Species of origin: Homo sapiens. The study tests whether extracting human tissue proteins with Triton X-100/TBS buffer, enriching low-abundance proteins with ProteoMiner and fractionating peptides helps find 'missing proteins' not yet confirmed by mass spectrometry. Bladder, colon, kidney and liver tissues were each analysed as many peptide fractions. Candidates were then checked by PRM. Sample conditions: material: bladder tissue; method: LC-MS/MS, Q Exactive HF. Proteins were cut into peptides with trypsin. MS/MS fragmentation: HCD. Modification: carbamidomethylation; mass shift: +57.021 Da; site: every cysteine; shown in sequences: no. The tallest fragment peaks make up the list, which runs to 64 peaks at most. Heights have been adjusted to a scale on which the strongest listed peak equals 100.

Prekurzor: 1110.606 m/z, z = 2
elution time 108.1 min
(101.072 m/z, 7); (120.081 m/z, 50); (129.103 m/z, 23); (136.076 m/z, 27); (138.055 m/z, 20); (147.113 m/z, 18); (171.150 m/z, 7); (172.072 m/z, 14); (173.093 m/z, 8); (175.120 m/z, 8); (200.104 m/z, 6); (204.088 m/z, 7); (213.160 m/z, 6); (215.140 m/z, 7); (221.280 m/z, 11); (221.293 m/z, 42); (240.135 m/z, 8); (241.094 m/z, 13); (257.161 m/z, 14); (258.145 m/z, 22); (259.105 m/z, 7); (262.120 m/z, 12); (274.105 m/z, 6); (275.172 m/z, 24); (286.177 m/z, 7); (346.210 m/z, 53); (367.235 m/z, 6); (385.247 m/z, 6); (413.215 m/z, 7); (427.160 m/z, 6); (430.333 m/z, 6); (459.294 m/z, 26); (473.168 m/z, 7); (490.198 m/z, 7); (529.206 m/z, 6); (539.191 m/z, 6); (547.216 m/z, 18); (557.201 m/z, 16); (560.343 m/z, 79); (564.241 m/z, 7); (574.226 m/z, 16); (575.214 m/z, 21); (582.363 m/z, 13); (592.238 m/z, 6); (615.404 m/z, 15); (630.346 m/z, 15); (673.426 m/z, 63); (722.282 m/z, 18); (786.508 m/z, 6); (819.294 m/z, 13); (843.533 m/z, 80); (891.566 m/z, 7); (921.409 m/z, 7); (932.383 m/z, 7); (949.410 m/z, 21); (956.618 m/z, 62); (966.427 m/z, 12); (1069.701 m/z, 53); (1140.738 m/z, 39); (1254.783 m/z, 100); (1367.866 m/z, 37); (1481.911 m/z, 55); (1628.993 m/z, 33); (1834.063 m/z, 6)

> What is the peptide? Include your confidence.
GNSEGFFNINALLGIITLAQK
Confidence in the match: 99%

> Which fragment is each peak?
{"imm Q": 101.072, "imm F": 120.081, "y1-H2O": 129.103, "y1": 147.113, "b2": 172.072, "int(AQ)": 200.104, "int(IT)": 215.140, "b3-H2O": 241.094, "y2-H2O": 257.161, "y2-NH3": 258.145, "b3": 259.105, "int(FN)": 262.120, "int(SEG)": 274.105, "y2": 275.172, "int(TLA)": 286.177, "y3": 346.210, "int(GIIT)": 385.247, "int(NINA)": 413.215, "b5-H2O": 427.160, "y4": 459.294, "y5": 560.343, "a6": 564.241, "b6-H2O": 574.226, "b6-NH3": 575.214, "b6": 592.238, "y6": 673.426, "b7-NH3": 722.282, "y7": 786.508, "y8": 843.533, "b9-NH3": 949.410, "y9": 956.618, "b9": 966.427, "y10": 1069.701, "y11": 1140.738, "y12": 1254.783, "y13": 1367.866, "y14": 1481.911, "y15": 1628.993}

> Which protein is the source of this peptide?
Protocadherin Fat 2 (FAT2, Q9NYQ8), residues 1597 to 1617.

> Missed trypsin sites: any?
Missed sites: 0.

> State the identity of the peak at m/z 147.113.
Peak m/z 147.113 -> y1: the last residue (K), charge 1+.